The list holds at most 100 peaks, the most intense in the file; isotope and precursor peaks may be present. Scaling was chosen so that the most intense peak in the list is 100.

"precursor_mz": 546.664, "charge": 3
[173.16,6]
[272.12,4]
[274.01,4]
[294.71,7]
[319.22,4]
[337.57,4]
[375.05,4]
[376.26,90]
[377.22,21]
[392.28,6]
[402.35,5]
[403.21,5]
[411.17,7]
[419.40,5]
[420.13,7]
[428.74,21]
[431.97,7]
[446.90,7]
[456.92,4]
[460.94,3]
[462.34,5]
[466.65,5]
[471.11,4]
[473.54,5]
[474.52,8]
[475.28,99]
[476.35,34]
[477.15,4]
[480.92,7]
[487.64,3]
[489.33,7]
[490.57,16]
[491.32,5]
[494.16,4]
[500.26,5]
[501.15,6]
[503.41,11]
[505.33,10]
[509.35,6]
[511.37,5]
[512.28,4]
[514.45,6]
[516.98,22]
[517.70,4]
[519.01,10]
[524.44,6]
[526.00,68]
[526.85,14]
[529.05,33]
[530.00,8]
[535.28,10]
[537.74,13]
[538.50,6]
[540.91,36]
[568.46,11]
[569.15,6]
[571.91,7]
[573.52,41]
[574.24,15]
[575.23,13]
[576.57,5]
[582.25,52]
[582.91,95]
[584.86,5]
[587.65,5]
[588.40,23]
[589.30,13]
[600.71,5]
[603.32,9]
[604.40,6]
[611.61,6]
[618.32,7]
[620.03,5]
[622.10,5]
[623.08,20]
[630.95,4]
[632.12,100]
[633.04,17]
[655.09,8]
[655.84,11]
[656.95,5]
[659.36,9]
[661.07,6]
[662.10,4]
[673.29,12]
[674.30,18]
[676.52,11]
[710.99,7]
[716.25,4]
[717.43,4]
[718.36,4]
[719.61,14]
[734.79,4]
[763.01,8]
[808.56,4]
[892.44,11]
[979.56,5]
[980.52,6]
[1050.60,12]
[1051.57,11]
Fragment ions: 376.26 -> y_1+ +K[TMT6plex]; 475.28 -> y_2+ +V; 588.40 -> y_3+ +I; 659.36 -> y_4+ +A; 979.56 -> b_9+; 490.57 -> b_9++; 1050.60 -> b_10+ +A; 526.00 -> b_10++; 582.25 -> b_11++ +I; 632.12 -> b_12++ +V; 516.98 -> b_10-H2O++; 573.52 -> b_11-H2O++; 623.08 -> b_12-H2O++; 540.91 -> precursor-H2O+++; 377.22 -> y_1+ 13C; 476.35 -> y_2+ 13C
Putative IDs:
1. VQHITDATLAIVK[TMT6plex] | 30%

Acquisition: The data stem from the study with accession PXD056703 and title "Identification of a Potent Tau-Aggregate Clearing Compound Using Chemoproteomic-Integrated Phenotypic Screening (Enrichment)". The sample analysed here came from Homo sapiens. Sample details: strain: SH-SY5Y; material: cell lysate; extract: streptavidin enrichment of probe-labelled proteins. Enzyme: trypsin. Mass spectrometer Orbitrap Fusion Lumos, fragmentation CID. Fragment tolerance: 0.5 m/z.